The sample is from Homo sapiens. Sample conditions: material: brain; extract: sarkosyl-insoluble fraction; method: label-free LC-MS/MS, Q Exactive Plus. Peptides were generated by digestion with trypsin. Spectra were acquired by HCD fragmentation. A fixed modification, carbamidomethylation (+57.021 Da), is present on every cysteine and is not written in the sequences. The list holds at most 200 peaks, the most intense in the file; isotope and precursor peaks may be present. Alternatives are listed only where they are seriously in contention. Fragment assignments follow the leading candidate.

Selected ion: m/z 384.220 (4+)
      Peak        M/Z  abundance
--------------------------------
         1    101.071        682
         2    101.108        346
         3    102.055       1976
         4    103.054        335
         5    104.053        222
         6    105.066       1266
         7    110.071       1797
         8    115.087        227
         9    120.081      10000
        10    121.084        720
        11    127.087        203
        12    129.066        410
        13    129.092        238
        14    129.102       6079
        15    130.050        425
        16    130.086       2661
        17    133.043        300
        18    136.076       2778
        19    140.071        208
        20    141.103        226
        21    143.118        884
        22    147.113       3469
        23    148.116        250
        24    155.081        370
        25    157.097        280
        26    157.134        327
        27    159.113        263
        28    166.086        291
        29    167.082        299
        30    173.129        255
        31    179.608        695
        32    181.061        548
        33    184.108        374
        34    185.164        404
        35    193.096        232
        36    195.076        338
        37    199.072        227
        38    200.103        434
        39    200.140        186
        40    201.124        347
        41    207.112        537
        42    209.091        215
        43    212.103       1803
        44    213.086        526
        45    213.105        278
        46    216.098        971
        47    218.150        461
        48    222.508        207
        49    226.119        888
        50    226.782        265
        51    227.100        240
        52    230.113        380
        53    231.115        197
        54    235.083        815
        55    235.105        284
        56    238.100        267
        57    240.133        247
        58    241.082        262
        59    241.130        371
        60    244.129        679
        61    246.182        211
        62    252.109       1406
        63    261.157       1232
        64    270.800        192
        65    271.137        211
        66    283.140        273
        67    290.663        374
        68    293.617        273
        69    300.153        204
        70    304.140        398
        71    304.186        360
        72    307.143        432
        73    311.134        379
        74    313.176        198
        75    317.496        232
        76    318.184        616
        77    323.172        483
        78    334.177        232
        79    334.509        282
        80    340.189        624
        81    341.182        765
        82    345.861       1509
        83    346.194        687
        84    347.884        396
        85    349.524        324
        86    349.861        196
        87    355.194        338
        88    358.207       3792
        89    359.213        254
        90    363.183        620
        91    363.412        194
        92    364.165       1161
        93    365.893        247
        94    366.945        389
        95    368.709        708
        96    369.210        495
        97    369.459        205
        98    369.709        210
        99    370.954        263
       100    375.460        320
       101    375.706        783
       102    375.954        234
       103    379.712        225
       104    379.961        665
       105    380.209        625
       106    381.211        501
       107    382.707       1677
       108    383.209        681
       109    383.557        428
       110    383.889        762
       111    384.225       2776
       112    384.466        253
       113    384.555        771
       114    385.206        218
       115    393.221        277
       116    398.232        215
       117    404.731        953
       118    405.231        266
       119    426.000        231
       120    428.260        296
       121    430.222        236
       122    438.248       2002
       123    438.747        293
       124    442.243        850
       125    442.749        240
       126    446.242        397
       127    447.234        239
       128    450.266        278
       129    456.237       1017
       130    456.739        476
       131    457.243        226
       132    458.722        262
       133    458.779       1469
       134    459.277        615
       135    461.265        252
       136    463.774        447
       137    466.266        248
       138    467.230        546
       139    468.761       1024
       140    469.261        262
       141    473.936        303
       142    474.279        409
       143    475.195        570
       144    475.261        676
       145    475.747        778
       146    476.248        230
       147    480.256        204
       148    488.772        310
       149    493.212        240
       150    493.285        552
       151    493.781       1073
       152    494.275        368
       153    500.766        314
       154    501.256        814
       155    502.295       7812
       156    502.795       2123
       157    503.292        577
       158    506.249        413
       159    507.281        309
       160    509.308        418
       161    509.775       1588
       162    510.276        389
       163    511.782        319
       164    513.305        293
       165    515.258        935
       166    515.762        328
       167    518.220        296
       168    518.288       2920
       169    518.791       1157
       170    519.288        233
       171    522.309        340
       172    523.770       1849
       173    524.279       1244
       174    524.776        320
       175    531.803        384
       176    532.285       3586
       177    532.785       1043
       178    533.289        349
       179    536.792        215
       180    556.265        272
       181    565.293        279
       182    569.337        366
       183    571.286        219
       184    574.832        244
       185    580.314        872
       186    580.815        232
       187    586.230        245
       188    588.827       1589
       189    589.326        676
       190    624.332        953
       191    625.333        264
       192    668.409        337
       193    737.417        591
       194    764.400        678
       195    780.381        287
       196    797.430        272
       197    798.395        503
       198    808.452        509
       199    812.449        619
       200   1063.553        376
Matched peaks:
147.11,y1
261.16,y2
358.21,y3
179.61,y3++
463.77,y8++
513.31,y9++
428.26,y11+++
473.94,y12+++
252.11,b2
380.21,b3
447.23,b7++
475.75,b8++
317.50,b8+++
1063.55,b9
532.29,b9++
355.19,b9+++
588.83,b10++
129.10,y1-H2O
130.09,y1-NH3
244.13,y2-NH3
341.18,y3-NH3
235.08,b2-NH3
467.23,b8-NH3++
523.77,b9-NH3++
580.31,b10-NH3++
379.71,p-H2O++++
379.96,p-NH3++++
442.24,VERG internal
494.28,HKEV internal
101.11,K immonium
102.06,E immonium
110.07,H immonium
148.12,y1 isotope
359.21,y3 isotope
476.25,b8++ isotope
532.79,b9++ isotope
533.29,b9++ 2nd isotope
580.82,b10-NH3++ isotope
589.33,b10++ isotope
Leading candidate: NHKEVERGIIPNK - 0.90
PTMs: none | Calculated mass: 1532.8423 Da | Explained intensity: 30% | Bond coverage: 11 of 12 | Protein match: Tight junction protein 1 (TJP1, Q07157) | Location: 565-577